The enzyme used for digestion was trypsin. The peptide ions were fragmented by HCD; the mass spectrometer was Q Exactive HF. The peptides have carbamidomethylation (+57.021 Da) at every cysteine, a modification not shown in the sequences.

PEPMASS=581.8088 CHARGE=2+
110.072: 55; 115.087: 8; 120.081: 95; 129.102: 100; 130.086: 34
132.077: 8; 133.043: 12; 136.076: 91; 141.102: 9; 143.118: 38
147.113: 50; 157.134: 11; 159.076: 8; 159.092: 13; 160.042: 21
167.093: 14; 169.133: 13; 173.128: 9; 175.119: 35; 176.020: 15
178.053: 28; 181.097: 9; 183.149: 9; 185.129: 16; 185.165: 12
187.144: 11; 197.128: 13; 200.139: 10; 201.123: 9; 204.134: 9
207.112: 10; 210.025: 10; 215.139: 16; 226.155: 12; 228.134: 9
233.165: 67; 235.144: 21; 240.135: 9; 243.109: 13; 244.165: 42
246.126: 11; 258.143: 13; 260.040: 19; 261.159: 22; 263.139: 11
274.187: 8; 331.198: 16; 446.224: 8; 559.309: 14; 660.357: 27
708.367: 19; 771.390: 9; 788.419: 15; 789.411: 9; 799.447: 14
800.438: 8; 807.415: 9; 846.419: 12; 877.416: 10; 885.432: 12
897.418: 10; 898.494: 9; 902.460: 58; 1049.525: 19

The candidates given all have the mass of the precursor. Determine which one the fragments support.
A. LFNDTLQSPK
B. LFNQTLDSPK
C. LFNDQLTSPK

(B)
Matched b and y ion counts: 7 for A, 10 for B and 7 for C.

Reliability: high
Ion assignments:
120.081 immonium F
129.102 y1-18
130.086 y1-17
147.113 y1
226.155 y2-18
233.165 a2
244.165 y2
261.159 b2
331.198 y3
446.224 y4
559.309 y5
660.357 y6
771.390 y7-17
788.419 y7
885.432 y8-17
902.460 y8
1049.525 y9